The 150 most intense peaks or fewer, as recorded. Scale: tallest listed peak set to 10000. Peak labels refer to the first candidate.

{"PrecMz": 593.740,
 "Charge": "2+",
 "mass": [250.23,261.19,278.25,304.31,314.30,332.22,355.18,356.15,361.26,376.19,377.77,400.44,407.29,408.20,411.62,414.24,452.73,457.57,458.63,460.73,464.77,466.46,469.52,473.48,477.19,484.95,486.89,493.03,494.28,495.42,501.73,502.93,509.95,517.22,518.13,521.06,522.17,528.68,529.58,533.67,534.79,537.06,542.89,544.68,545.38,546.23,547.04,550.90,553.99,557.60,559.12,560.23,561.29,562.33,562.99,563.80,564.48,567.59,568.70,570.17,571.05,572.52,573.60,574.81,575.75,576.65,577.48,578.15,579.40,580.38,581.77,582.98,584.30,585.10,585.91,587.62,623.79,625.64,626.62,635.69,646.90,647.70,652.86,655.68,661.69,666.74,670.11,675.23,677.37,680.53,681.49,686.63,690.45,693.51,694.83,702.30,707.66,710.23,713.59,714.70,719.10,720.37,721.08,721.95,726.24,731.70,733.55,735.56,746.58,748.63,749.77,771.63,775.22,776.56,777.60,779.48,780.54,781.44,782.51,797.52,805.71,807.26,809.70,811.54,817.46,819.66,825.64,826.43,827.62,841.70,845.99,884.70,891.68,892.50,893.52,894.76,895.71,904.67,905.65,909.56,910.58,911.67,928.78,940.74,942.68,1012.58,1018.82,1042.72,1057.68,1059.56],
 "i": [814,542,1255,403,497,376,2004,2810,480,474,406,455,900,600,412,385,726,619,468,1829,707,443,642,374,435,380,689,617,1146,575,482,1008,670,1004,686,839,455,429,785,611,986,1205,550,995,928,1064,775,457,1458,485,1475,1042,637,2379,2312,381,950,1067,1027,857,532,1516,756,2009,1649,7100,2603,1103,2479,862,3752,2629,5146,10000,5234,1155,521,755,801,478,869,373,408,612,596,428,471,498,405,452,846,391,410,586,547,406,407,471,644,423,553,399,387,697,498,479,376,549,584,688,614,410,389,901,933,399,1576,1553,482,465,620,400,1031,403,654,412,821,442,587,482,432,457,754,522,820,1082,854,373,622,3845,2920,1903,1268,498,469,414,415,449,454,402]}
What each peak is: 250.23: a2; 261.19: b2-NH3; 278.25: b2; 304.31: y2; 407.29: b3; 494.28: b4; 537.06: y8 2+; 545.38: y4-NH3; 562.33: y4; 585.10: precursor-H2O 2+; 693.51: y5; 780.54: y6; 909.56: y7; 1012.58: b8
Suggested sequence: NYESMEEER
Confidence in the match: 95%
PTMs: none; Molecular formula: C47H71N13O21S; Cleavages seen: 7 of 8; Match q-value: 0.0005; Observed mass: 1185.465 Da; Order not fixed by the main ion series: none

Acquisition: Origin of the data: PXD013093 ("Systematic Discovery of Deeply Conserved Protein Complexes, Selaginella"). The sample comes from Selaginella moellendorffii. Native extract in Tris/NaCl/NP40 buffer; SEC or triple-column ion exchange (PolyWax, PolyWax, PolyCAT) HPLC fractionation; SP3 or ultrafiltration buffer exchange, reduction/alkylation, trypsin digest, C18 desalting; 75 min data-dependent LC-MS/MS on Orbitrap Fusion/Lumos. Sample details: run type: fraction series; material: green tissue; extract: native protein extract, size exclusion chromatography; fraction: SEC fraction 06. The digestion used trypsin. Data were collected on Orbitrap Fusion Lumos. Fragments were measured at unit resolution, so match them within 0.5 m/z.